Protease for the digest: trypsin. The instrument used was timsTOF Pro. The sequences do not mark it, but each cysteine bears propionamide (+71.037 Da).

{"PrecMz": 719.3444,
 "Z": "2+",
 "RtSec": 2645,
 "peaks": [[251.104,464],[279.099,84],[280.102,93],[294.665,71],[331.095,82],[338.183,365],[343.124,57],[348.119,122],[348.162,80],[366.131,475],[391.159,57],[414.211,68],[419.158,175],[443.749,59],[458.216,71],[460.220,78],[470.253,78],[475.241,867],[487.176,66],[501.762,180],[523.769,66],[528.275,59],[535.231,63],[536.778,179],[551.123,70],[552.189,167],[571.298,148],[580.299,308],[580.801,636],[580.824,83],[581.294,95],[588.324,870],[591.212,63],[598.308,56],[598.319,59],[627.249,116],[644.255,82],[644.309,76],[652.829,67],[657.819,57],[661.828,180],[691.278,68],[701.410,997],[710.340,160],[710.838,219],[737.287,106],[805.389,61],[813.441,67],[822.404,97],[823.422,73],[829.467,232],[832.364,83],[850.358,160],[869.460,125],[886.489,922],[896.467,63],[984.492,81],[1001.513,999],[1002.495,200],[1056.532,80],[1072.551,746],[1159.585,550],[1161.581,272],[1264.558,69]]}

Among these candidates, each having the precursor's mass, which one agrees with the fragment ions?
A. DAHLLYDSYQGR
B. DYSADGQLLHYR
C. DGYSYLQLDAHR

Answer: B (DYSADGQLLHYR). Series b and y, matched ions: 2 for A, 17 for B and 1 for C.

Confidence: 99%
Peak identities:
ion	m/z
y2	338.183
y3	475.241
y4	588.324
y5	701.410
y6	829.467
y7	886.489
y7++	443.749
y8	1001.513
y9	1072.551
y9++	536.778
y10	1159.585
y10++	580.299
y11++	661.828
b2	279.099
b3	366.131
b5	552.189
b8	850.358
y3-NH3	458.216
y4-NH3	571.298
y7-NH3	869.460
y8-NH3	984.492
y11-H2O++	652.829
b3-H2O	348.119
b4-H2O	419.158
a2	251.104
precursor-H2O++	710.340
int(LHY)	414.211
precursor-H2O++ 13C	710.838